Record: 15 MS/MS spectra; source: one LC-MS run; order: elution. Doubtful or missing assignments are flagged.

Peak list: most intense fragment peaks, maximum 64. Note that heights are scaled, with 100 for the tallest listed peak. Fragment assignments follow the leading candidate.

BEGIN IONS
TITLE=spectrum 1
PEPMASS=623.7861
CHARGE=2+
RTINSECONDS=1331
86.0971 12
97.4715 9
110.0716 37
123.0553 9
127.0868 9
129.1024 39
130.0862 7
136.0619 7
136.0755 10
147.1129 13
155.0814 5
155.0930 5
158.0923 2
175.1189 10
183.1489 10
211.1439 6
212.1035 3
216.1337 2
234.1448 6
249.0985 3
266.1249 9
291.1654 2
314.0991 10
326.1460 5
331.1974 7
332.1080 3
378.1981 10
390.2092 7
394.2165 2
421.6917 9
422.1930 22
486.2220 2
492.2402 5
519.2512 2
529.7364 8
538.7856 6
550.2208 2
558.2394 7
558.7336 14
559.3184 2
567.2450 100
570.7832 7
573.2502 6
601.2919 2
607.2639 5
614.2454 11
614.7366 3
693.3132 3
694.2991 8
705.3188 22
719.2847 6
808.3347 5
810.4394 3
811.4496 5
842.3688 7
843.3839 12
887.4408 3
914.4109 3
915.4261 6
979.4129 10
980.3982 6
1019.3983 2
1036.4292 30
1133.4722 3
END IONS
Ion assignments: 147.1129 y1, 234.1448 y2, 291.1654 y3, 378.1981 y4, 492.2402 y5, 607.2639 y6, 694.2991 y7, 808.3347 y8, 979.4129 y10, 1036.4292 y11, 1133.4722 y12, 567.2450 y12++, 211.1439 b2, 129.1024 y1-H2O, 130.0862 y1-NH3, 216.1337 y2-H2O, 1019.3983 y11-NH3, 558.2394 y12-H2O++, 558.7336 y12-NH3++, 183.1489 a2, 127.0868 internal PG-CO, 155.0814 internal PG, 212.1035 internal PGG, 326.1460 internal PGGN, 86.0971 imm. L/I
Best candidate: LPGGNNSN[Deamidated]NSGSK, fairly high

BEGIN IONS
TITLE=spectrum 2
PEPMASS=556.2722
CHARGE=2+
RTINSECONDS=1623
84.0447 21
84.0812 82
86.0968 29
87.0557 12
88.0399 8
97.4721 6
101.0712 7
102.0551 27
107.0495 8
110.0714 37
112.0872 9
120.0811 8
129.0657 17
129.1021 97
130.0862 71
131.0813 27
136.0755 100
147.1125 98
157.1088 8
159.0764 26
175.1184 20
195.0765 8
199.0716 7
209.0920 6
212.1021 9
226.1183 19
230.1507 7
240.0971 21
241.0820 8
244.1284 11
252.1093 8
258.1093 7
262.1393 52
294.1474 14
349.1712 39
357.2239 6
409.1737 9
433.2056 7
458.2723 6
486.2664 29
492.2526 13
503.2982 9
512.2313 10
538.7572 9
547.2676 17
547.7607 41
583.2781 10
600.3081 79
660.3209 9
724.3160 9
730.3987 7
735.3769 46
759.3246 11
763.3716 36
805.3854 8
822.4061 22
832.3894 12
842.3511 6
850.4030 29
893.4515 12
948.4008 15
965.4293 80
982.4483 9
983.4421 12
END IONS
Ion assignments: 147.1125 y1, 262.1393 y2, 349.1712 y3, 512.2313 y4, 842.3511 y7, 357.2239 b3, 486.2664 b4, 600.3081 b5, 763.3716 b6, 850.4030 b7, 965.4293 b8, 129.1021 y1-H2O, 130.0862 y1-NH3, 244.1284 y2-H2O, 583.2781 b5-NH3, 832.3894 b7-H2O, 948.4008 b8-NH3, 458.2723 a4, 735.3769 a6, 822.4061 a7, 547.2676 precursor-H2O++, 547.7607 precursor-NH3++, 84.0447 imm. E-H2O, 84.0812 imm. K-NH3, 86.0968 imm. L/I, 87.0557 imm. N, 88.0399 imm. D, 102.0551 imm. E, 112.0872 imm. R-NH3, 136.0755 imm. Y
Best candidate: RISENYSDK, high

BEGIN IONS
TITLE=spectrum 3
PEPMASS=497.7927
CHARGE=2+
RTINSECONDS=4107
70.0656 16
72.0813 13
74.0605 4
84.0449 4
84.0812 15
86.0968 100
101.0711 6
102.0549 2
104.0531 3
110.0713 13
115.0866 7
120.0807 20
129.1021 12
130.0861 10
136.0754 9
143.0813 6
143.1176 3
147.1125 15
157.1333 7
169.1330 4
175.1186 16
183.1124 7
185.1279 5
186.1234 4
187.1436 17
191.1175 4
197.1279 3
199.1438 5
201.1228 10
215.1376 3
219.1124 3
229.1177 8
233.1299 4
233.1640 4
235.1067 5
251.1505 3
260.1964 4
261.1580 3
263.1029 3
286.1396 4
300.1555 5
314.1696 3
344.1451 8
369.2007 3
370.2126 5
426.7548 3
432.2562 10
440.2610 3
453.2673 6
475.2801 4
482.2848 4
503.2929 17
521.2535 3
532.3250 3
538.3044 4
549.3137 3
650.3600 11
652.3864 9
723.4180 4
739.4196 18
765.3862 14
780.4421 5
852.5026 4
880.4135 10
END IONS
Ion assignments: 175.1186 y1, 369.2007 y2, 482.2848 y3, 652.3864 y5, 739.4196 y6, 370.2126 y6++, 852.5026 y7, 426.7548 y7++, 143.0813 b2, 453.2673 y8-H2O++, 115.0866 a2, 86.0968 imm. L/I, 110.0713 imm. H
Best candidate: AALSGLLH[Carbamidomethyl]R, fairly high

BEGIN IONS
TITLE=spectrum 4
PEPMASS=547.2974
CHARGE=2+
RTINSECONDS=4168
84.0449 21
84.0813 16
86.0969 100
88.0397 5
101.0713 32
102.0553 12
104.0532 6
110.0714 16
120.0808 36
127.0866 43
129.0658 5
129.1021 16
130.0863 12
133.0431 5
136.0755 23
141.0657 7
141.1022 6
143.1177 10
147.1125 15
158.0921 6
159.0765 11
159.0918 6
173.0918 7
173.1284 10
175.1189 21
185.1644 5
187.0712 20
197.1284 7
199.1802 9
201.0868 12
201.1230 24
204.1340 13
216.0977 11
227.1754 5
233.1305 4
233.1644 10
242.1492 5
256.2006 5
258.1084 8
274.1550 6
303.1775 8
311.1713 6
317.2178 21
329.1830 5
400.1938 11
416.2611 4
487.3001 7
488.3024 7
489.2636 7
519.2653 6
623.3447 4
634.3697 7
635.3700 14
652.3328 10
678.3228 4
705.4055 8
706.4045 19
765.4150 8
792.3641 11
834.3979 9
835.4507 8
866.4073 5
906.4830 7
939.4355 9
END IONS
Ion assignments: 147.1125 y1, 489.2636 y4, 652.3328 y5, 765.4150 y6, 201.1230 b2, 329.1830 b3, 834.3979 b7, 129.1021 y1-H2O, 130.0863 y1-NH3, 311.1713 b3-H2O, 173.1284 a2, 84.0449 imm. Q-NH3, 84.0813 imm. K-NH3, 86.0969 imm. L/I, 101.0713 imm. Q, 136.0755 imm. Y
Best candidate: ISQLYGD[Carbamidomethyl]LK, low

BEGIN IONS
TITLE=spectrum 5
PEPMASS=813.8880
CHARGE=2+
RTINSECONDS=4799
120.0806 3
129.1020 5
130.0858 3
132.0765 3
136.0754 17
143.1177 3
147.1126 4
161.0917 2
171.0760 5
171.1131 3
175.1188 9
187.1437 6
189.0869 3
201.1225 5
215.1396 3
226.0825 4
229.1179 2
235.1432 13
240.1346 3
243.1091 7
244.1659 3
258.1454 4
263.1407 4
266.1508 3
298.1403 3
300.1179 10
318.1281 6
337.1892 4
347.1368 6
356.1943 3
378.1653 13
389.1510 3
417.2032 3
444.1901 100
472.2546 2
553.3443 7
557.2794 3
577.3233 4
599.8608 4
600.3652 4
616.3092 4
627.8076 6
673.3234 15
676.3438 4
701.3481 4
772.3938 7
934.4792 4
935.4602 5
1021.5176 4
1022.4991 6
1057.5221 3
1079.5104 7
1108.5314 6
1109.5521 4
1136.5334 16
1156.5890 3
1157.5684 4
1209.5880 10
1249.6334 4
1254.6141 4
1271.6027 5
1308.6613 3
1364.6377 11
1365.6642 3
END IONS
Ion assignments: 175.1188 y1, 616.3092 y5, 673.3234 y6, 772.3938 y7, 935.4602 y8, 1022.4991 y9, 1079.5104 y10, 1136.5334 y11, 1249.6334 y12, 1364.6377 y13, 263.1407 b2, 378.1653 b3, 1108.5314 b11, 1209.5880 b12, 235.1432 a2, 136.0754 imm. Y
Best candidate: YVDLGGSYVGPTQN[Deamidated]R, low; YVDLGGSYVGPTQ[Deamidated]NR, very low

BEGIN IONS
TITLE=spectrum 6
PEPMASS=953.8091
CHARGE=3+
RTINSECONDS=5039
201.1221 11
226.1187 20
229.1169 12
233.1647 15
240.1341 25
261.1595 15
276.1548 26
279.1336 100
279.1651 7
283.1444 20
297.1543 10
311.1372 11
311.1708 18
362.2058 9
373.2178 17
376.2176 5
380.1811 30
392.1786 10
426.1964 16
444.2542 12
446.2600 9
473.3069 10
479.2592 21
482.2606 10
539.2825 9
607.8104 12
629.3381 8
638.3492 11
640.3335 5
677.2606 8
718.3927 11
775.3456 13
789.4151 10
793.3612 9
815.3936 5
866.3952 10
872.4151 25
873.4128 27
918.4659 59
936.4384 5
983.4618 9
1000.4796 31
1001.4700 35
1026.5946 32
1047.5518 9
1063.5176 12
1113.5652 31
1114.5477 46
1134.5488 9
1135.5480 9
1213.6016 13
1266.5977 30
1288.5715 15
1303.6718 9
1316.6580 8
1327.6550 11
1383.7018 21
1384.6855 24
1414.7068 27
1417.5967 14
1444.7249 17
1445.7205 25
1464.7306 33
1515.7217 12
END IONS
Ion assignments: 276.1548 y2, 446.2600 y4, 1063.5176 y10, 1134.5488 y11, 1444.7249 y15, 240.1341 b3, 479.2592 b6, 718.3927 b9, 789.4151 b10, 918.4659 b11, 1414.7068 b16, 629.3381 b8-H2O, 297.1543 internal PQA, 311.1708 internal APAA, 426.1964 internal AEPQ, 1135.5480 y11 isotope, 1445.7205 y15 isotope
Best candidate: APAPAAPAAAEPQAEAPAAAASSEQSVAVKE via the M+1 peak, fairly high

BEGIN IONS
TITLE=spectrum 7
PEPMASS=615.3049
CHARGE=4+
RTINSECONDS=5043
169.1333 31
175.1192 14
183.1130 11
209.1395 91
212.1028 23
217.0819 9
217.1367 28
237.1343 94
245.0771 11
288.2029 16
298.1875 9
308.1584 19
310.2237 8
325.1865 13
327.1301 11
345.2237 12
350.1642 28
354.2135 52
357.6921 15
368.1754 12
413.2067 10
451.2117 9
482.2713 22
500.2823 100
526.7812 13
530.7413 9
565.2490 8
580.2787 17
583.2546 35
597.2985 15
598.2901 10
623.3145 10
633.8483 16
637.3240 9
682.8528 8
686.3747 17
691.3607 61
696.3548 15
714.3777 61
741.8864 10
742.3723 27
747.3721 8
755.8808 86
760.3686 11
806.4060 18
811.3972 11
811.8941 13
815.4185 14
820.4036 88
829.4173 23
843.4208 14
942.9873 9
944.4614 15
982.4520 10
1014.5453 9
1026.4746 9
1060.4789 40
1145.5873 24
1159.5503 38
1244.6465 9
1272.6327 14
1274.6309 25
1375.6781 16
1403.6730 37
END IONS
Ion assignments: 815.4185 y6, 1159.5503 y9, 580.2787 y9++, 1272.6327 y10, 714.3777 b6, 942.9873 b17++, 806.4060 y14-NH3++, 325.1865 b3-H2O, 696.3548 b6-H2O, 811.3972 b7-NH3
Best candidate: QITELENGGEILNETRSFDYK via the M+2 peak, medium; QITELEN[Deamidated]GGEILNETRSFDYK via the M+1 peak, very low

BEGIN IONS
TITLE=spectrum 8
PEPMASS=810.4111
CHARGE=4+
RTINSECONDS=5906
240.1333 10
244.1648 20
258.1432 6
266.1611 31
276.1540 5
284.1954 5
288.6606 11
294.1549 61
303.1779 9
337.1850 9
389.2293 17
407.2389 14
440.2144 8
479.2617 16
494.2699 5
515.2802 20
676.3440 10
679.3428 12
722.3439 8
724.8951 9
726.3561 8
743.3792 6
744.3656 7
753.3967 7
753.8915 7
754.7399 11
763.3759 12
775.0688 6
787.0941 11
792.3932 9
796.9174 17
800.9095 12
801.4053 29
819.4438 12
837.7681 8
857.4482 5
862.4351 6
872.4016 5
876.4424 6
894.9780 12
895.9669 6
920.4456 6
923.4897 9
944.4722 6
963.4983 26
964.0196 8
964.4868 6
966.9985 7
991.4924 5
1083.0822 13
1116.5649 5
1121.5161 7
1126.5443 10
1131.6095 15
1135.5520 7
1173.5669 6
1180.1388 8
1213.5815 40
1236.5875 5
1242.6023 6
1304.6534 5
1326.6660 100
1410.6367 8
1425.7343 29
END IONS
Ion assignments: 276.1540 y2, 676.3440 y6, 724.8951 y13++, 753.3967 y14++, 796.9174 y15++, 894.9780 y17++, 923.4897 y18++, 966.9985 y19++, 284.1954 b3, 726.3561 b8, 920.4456 b10, 991.4924 b11, 1135.5520 b13, 258.1432 y2-H2O, 1326.6660 y27-H2O++, 963.4983 a11, 753.8915 y14++ isotope
Best candidate: VALAGGPC[Carbamidomethyl]PPASGPASGPVSGPPVERPPLATDEK via the M+3 peak, fairly high

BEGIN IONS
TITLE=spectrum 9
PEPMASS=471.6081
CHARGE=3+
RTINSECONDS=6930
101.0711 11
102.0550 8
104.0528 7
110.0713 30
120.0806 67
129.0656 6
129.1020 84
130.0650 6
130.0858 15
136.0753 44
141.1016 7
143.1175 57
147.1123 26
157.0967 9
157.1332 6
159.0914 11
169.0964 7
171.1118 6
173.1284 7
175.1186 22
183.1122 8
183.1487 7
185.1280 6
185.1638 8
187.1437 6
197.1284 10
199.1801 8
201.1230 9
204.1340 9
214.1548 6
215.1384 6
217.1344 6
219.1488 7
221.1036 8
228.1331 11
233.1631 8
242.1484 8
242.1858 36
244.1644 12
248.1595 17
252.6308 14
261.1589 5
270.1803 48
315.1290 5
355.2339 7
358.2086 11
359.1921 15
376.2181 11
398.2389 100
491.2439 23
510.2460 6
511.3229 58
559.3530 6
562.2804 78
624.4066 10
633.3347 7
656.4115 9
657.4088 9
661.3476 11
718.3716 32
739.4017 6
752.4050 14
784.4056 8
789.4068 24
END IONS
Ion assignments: 147.1123 y1, 248.1595 y2, 376.2181 y3, 491.2439 y4, 562.2804 y5, 661.3476 y6, 718.3716 y7, 789.4068 y8, 171.1118 b1, 270.1803 b2, 398.2389 b3, 511.3229 b4, 624.4066 b5, 129.1020 y1-H2O, 130.0858 y1-NH3, 358.2086 y3-H2O, 359.1921 y3-NH3, 143.1175 a1, 242.1858 a2, 129.0656 internal AG, 157.0967 internal GV, 157.1332 internal LA-CO, 185.1280 internal LA, 214.1548 internal QL-CO, 228.1331 internal VQ, 242.1484 internal QL, 315.1290 internal ADQ, 355.2339 internal QLL, 101.0711 imm. Q
Best candidate: [Carbamidomethyl]-IVQLLAGVADQTK, fairly high

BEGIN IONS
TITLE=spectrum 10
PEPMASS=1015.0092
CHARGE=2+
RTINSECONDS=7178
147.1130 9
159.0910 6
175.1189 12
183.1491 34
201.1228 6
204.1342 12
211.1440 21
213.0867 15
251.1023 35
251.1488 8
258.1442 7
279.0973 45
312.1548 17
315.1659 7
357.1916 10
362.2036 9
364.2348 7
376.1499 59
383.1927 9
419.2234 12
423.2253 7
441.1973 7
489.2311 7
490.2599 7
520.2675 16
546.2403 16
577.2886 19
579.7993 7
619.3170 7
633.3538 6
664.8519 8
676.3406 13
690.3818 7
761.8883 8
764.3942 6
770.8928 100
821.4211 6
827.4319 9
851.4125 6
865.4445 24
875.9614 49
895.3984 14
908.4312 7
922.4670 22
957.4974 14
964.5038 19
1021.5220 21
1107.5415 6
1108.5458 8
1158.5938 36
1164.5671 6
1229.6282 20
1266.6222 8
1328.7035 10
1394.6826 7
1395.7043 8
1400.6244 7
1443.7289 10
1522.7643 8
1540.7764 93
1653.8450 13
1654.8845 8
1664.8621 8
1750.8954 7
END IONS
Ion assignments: 147.1130 y1, 362.2036 y3, 520.2675 y5, 633.3538 y6, 764.3942 y7, 865.4445 y8, 964.5038 y9, 1158.5938 y10, 579.7993 y10++, 1229.6282 y11, 1328.7035 y12, 664.8519 y12++, 1443.7289 y13, 1540.7764 y14, 770.8928 y14++, 1653.8450 y15, 827.4319 y15++, 1750.8954 y16, 875.9614 y16++, 957.4974 y17++, 279.0973 b2, 376.1499 b3, 489.2311 b4, 1164.5671 b10, 258.1442 y2-NH3, 1522.7643 y14-H2O, 761.8883 y14-H2O++, 251.1023 a2, 183.1491 internal PL-CO, 201.1228 internal VT, 211.1440 internal PL, 213.0867 internal PD, 312.1548 internal PDV, 383.1927 internal PDVA, 423.2253 internal PLPD, 676.3406 internal PDVAH[Carbamidomethyl]V
Best candidate: DYPLPDVAH[Carbamidomethyl]VTMLSASQK, very low; DYPLPDVAHVTMLSASQK[Carbamidomethyl], very low

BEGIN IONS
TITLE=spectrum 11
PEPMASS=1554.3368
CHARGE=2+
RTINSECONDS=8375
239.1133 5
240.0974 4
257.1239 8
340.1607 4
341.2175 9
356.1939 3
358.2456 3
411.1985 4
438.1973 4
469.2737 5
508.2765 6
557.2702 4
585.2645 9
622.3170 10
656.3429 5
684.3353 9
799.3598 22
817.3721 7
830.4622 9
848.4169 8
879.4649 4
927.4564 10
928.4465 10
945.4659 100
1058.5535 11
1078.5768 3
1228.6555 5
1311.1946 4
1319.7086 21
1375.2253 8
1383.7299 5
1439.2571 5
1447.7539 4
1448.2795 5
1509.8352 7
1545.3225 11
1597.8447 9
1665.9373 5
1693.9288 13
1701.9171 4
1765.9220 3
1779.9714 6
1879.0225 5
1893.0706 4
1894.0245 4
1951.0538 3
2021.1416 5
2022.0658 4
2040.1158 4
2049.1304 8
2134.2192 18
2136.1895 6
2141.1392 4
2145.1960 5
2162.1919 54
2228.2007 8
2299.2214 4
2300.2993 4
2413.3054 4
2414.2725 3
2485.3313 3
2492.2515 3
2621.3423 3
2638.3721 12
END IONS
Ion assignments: 508.2765 y4, 622.3170 y5, 848.4169 y7, 945.4659 y8, 1058.5535 y9, 1228.6555 y11, 1509.8352 y14, 1665.9373 y15, 1779.9714 y16, 1893.0706 y17, 2040.1158 y18, 2141.1392 y19, 2228.2007 y20, 2299.2214 y21, 2413.3054 y22, 2638.3721 y24, 1319.7086 y24++, 1383.7299 y25++, 1447.7539 y26++, 341.2175 b3, 469.2737 b4, 879.4649 b8, 1597.8447 b14, 1765.9220 b16, 1879.0225 b17, 2049.1304 b19, 2162.1919 b20, 2485.3313 b23, 927.4564 y8-H2O, 928.4465 y8-NH3, 2621.3423 y24-NH3, 1311.1946 y24-NH3++, 1375.2253 y25-NH3++, 1439.2571 y26-NH3++, 2145.1960 b20-NH3, 2134.2192 a20, 1545.3225 precursor-NH3++, 257.1239 internal QQ, 340.1607 internal PQN, 356.1939 internal VQQ, 411.1985 internal PQNA, 438.1973 internal PPEN, 585.2645 internal PPENF, 684.3353 internal PPENFV
Best candidate: LVQQPQNASTFINRPALGILPPENFVDK via the M+1 peak, high

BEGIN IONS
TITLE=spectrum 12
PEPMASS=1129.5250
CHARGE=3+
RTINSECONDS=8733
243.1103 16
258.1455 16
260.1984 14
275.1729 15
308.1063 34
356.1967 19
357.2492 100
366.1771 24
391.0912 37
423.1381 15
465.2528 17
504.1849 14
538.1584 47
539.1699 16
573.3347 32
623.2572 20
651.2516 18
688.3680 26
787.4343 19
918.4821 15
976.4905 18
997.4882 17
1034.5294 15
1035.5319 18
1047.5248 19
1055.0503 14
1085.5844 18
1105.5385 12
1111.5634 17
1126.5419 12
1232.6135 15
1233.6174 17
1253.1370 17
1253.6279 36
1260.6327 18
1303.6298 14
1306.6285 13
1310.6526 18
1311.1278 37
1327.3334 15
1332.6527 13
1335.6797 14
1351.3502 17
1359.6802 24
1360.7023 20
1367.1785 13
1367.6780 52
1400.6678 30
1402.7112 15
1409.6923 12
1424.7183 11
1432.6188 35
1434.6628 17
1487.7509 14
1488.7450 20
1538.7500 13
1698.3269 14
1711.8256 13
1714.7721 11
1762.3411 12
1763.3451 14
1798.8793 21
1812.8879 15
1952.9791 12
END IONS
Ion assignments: 275.1729 y2, 573.3347 y5, 688.3680 y6, 787.4343 y7, 918.4821 y8, 1047.5248 y9, 1232.6135 y11, 1303.6298 y12, 1400.6678 y13, 1487.7509 y14, 976.4905 y20++, 1253.1370 y24++, 1310.6526 y25++, 1367.1785 y26++, 1538.7500 y29++, 308.1063 b2, 423.1381 b3, 538.1584 b4, 651.2516 b5, 1432.6188 b11, 258.1455 y2-NH3, 623.2572 a5, 356.1967 internal NLQ, 366.1771 internal PGPGG, 465.2528 internal PGPGGV, 1233.6174 y11 isotope, 1253.6279 y24++ isotope, 1367.6780 y26++ isotope, 1488.7450 y14 isotope
Best candidate: FC[Carbamidomethyl]DDILDSYFRPGPGGVSPAGQEMVDANLQK via the M+3 peak, fairly high

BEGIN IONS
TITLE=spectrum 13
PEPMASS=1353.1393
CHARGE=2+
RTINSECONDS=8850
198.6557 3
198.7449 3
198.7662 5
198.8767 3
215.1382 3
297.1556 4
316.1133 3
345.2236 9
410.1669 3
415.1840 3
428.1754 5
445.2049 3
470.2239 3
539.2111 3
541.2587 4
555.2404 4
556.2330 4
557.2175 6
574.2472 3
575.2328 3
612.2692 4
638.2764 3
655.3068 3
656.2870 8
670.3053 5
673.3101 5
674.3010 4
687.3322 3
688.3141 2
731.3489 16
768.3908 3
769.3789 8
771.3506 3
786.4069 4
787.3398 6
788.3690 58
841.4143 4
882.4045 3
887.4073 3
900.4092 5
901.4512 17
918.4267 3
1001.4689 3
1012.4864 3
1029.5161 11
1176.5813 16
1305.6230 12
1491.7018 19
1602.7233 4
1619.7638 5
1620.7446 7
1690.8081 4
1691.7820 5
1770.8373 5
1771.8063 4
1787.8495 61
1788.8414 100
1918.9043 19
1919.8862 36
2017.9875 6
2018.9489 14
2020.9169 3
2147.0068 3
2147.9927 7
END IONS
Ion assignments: 345.2236 y3, 731.3489 y6, 788.3690 y7, 901.4512 y8, 1029.5161 y9, 1176.5813 y10, 1305.6230 y11, 1491.7018 y12, 1620.7446 y13, 1691.7820 y14, 1788.8414 y15, 1919.8862 y16, 2018.9489 y17, 2147.9927 y18, 215.1382 b2, 687.3322 b7, 786.4069 b8, 771.3506 y7-NH3, 1012.4864 y9-NH3, 1602.7233 y13-H2O, 1770.8373 y15-H2O, 1771.8063 y15-NH3, 1001.4689 y17-NH3++, 470.2239 b5-NH3, 541.2587 b6-NH3, 670.3053 b7-NH3, 768.3908 b8-H2O, 769.3789 b8-NH3, 900.4092 b9-NH3
Best candidate: ITGTNAEVMPAQ[Deamidated]WEFQIGPC[Carbamidomethyl]EGIR, fairly high

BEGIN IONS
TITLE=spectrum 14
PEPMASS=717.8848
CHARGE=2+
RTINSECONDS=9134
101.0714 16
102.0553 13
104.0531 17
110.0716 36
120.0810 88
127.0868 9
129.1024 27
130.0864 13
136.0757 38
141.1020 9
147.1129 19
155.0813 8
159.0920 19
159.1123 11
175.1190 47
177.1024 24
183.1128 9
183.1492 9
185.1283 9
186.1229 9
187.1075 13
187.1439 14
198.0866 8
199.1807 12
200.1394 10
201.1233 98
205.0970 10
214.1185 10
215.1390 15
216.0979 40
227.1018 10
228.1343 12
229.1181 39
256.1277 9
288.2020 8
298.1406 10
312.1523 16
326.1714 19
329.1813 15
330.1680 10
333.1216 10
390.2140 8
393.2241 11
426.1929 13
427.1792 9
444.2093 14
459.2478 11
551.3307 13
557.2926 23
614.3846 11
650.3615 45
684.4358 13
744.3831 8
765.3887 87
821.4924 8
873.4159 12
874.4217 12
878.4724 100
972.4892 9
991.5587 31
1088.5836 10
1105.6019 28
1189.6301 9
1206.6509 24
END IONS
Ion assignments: 175.1190 y1, 288.2020 y2, 650.3615 y5, 765.3887 y6, 878.4724 y7, 991.5587 y8, 1105.6019 y9, 1206.6509 y10, 229.1181 b2, 330.1680 b3, 444.2093 b4, 557.2926 b5, 1088.5836 y9-NH3, 1189.6301 y10-NH3, 312.1523 b3-H2O, 427.1792 b4-NH3, 201.1233 a2, 187.1439 internal IT-CO, 198.0866 internal TN-H2O, 200.1394 internal NL-CO, 215.1390 internal IT, 216.0979 internal TN, 228.1343 internal NL, 329.1813 internal ITN, 120.0810 imm. F
Best candidate: DITNLIN[Deamidated]NTFIR, high

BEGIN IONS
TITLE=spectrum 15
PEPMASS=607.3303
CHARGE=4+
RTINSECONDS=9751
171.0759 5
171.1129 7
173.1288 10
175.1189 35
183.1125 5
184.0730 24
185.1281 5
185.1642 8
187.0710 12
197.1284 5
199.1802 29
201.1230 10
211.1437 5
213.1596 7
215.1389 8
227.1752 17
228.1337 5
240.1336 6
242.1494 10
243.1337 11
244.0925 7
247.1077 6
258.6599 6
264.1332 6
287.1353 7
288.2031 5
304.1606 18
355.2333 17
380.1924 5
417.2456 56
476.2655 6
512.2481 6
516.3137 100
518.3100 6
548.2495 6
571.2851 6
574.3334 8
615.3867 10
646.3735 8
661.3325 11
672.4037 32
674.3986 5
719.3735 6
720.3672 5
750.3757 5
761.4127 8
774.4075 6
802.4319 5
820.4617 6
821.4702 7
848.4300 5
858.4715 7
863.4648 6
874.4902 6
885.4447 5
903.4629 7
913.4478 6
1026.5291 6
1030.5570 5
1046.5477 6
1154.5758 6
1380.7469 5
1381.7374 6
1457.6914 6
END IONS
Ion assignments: 175.1189 y1, 304.1606 y2, 417.2456 y3, 516.3137 y4, 258.6599 y4++, 615.3867 y5, 672.4037 y6, 858.4715 y8, 1046.5477 y10, 227.1752 b2, 355.2333 b3, 1154.5758 b10, 1380.7469 b12, 287.1353 y2-NH3, 199.1802 a2, 173.1288 internal LS-CO, 183.1125 internal LS-H2O, 185.1281 internal AL, 185.1642 internal VL-CO, 187.0710 internal AD, 201.1230 internal LS, 213.1596 internal VL, 215.1389 internal LE-CO, 242.1494 internal LQ, 243.1337 internal LE, 244.0925 internal GQ[Deamidated]G, 380.1924 internal LEH
Best candidate: LLQYADALEHLLSTGQ[Deamidated]GVVLER, fairly high

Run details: The material is from Mus musculus. Experimental condition: genotype: wild type. Protease used: trypsin. Spectra from Q Exactive Plus, fragmentation method HCD.